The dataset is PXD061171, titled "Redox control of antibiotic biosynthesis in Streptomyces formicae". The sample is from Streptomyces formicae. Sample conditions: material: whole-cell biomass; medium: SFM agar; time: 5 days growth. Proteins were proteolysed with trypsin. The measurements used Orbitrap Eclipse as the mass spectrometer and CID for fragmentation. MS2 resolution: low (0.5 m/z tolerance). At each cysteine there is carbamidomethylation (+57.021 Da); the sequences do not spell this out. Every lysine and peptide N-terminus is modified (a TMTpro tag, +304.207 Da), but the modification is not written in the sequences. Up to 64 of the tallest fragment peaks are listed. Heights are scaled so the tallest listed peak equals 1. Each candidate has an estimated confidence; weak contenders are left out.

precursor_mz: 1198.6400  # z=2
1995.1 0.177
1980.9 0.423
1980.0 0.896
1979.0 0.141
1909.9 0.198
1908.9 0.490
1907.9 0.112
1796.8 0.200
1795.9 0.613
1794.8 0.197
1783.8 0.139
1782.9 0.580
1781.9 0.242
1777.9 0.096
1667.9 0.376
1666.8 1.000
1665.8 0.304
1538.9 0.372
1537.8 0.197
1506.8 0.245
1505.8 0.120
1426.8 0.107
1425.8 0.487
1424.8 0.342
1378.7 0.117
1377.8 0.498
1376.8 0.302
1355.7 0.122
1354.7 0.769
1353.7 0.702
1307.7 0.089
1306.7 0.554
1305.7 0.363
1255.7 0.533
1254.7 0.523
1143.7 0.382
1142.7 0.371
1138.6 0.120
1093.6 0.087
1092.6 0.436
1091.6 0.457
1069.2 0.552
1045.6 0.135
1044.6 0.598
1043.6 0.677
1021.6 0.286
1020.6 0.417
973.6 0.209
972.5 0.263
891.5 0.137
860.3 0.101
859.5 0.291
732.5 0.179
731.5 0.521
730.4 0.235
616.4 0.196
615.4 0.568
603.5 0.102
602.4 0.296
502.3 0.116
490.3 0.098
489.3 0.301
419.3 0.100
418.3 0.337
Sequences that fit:
1. LALECEAYVAIEDIVIDR 99%
Modified residues: only the fixed ones; Precursor mass error: +1.0 ppm; Share of listed intensity explained: 53%; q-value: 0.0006; Species: Streptomyces formicae; Observed mass: 2395.265 Da; Order not shown by the fragments: V15-R18
Labelled peaks:
1995.1 0.177 "?"
1980.9 0.423 "?"
1980.0 0.896 "?"
1979.0 0.141 "y17+"
1909.9 0.198 "?"
1908.9 0.490 "?"
1907.9 0.112 "y16+"
1796.8 0.200 "?"
1795.9 0.613 "?"
1794.8 0.197 "y15+"
1783.8 0.139 "?"
1782.9 0.580 "?"
1781.9 0.242 "b13+"
1777.9 0.096 "y15-NH3+"
1667.9 0.376 "b12+ isotope"
1666.8 1.000 "b12+"
1665.8 0.304 "y14+"
1538.9 0.372 "?"
1537.8 0.197 "b11+"
1506.8 0.245 "?"
1505.8 0.120 "y13+"
1426.8 0.107 "?"
1425.8 0.487 "?"
1424.8 0.342 "b10+"
1378.7 0.117 "?"
1377.8 0.498 "?"
1376.8 0.302 "y12+"
1355.7 0.122 "?"
1354.7 0.769 "?"
1353.7 0.702 "b9+"
1307.7 0.089 "?"
1306.7 0.554 "?"
1305.7 0.363 "y11+"
1255.7 0.533 "?"
1254.7 0.523 "b8+"
1143.7 0.382 "?"
1142.7 0.371 "y10+"
1138.6 0.120 "?"
1093.6 0.087 "?"
1092.6 0.436 "?"
1091.6 0.457 "b7+"
1069.2 0.552 "?"
1045.6 0.135 "?"
1044.6 0.598 "?"
1043.6 0.677 "y9+"
1021.6 0.286 "b6+ isotope"
1020.6 0.417 "b6+"
973.6 0.209 "y8+ isotope"
972.5 0.263 "y8+"
891.5 0.137 "b5+"
860.3 0.101 "?"
859.5 0.291 "y7+"
732.5 0.179 "b4+ isotope"
731.5 0.521 "b4+"
730.4 0.235 "y6+"
616.4 0.196 "y5+ isotope"
615.4 0.568 "y5+"
603.5 0.102 "b3+ isotope"
602.4 0.296 "b3+"
502.3 0.116 "y4+"
490.3 0.098 "b2+ isotope"
489.3 0.301 "b2+"
419.3 0.100 "b1+ isotope"
418.3 0.337 "b1+"